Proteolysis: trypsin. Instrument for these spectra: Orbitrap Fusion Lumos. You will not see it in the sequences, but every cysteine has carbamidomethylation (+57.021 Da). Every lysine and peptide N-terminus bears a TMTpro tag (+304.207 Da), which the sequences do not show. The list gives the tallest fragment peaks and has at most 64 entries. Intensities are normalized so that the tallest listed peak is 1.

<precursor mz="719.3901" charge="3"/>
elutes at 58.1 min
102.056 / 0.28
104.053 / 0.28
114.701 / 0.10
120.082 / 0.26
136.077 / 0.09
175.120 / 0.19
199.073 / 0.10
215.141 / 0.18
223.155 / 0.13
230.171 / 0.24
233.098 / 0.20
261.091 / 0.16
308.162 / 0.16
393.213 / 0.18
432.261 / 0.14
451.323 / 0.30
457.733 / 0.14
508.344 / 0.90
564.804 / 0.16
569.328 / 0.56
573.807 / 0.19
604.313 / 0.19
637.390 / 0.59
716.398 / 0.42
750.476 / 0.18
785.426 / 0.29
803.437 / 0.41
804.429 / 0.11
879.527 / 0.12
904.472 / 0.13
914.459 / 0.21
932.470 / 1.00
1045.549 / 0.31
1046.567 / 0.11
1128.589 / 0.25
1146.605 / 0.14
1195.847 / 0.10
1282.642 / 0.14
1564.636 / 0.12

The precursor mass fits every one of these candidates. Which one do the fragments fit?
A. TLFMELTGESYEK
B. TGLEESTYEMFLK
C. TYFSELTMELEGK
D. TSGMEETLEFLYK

C, i.e. TYFSELTMELEGK. Matched b and y ion counts: 1 for A, 1 for B, 11 for C and 1 for D.

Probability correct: 99%
Peak assignments: 451.323 y_1 +K, 508.344 y_2 +G, 637.390 y_3 +E, 750.476 y_4 +L, 879.527 y_5 +E, 569.328 b_2 +TY, 716.398 b_3 +F, 803.437 b_4 +S, 932.470 b_5 +E, 1045.549 b_6 +L, 1146.605 b_7 +T, 785.426 b_4-18, 914.459 b_5-18, 1128.589 b_7-18, 215.141 internal-LT, 233.098 internal-TM, 261.091 internal-ME, 102.056 immonium E, 104.053 immonium M, 120.082 immonium F, 136.077 immonium Y